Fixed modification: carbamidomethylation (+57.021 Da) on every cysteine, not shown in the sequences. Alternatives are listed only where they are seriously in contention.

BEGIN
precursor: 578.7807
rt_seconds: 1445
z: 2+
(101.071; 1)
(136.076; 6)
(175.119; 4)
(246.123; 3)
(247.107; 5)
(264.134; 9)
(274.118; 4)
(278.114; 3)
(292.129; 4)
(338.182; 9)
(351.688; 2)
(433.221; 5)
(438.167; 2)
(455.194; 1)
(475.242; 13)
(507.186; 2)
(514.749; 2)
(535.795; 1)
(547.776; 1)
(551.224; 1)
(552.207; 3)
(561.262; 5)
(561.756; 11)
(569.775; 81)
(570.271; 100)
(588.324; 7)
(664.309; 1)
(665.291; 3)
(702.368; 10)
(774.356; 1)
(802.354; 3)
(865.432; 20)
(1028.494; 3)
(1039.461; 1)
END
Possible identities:
* QYYNLHYR 99%
Formula: C54H73N15O14
Mass error: +0.6 ppm
Matched intensity: 90%
Neutral mass: 1155.547 Da
Order taken from the database: none
Marked peaks: 570.271 = parent-NH3 2+, 569.775 = parent-H2O 2+, 865.432 = y6, 475.242 = y3, 702.368 = y5, 264.134 = a2, 338.182 = y2, 588.324 = y4, 136.076 = Y immonium, 433.221 = y6 2+, 175.119 = y1, 292.129 = b2, 274.118 = b2-H2O, 1028.494 = y7, 552.207 = b4-NH3, 278.114 = internal YN, 665.291 = b5-NH3, 802.354 = b6-NH3, 351.688 = y5 2+, 514.749 = y7 2+, 438.167 = b3-NH3, 455.194 = b3, 551.224 = b4-H2O, 101.071 = a1, 664.309 = b5-H2O

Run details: Sample conditions: run type: standard. Acquired with HCD fragmentation. These are synthetic peptides, not a digest.